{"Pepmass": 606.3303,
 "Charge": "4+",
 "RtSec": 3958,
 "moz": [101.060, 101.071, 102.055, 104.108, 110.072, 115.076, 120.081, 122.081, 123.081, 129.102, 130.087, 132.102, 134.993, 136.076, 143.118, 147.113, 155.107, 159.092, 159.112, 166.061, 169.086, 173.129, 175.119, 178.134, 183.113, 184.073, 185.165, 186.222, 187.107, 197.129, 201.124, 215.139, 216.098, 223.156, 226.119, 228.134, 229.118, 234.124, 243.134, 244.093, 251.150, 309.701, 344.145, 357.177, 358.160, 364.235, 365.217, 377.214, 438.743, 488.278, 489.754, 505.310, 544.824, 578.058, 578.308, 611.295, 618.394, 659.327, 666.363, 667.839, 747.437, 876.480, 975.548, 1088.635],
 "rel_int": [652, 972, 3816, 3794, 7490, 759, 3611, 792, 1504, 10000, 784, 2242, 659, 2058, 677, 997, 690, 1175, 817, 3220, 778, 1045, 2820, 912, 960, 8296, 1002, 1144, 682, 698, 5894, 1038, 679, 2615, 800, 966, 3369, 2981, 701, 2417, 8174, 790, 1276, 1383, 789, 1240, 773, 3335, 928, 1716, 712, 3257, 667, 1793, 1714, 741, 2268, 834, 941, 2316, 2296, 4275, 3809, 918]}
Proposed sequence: LHLNKEQDLNEIVEELKTTR
Assignment confidence: 99%
Alternative assignments: -
Molecular formula: C104H176N30O36
Precursor mass error: +2.4 ppm
Explained intensity: 47%
Bonds covered: 13 of 19
Neutral mass: 2421.292 Da
Order not fixed by the main ion series: N4-D8, N10-E11
Ion assignments:
101.071	Imm-Q
102.055	Imm-E
110.072	Imm-H
175.119	y1
223.156	a2
251.150	b2
309.701	y5^2
357.177	internal QDL
358.160	internal VEE
364.235	b3
365.217	y6-H2O^2
377.214	y3
438.743	y7^2
488.278	y8^2
489.754	b8^2
505.310	y4
544.824	y9^2
578.058	y19^4
578.308	y19^4 isotope
618.394	y5
659.327	b11-NH3^2
666.363	y11^2
667.839	b11^2
747.437	y6
876.480	y7
975.548	y8
1088.635	y9

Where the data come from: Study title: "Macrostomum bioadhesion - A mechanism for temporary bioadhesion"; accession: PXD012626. The biological material was derived from Macrostomum lignano. Sample conditions: strain: DV1. Proteolysis: trypsin. Mass spectrometer: Q Exactive. Fragmentation method: HCD.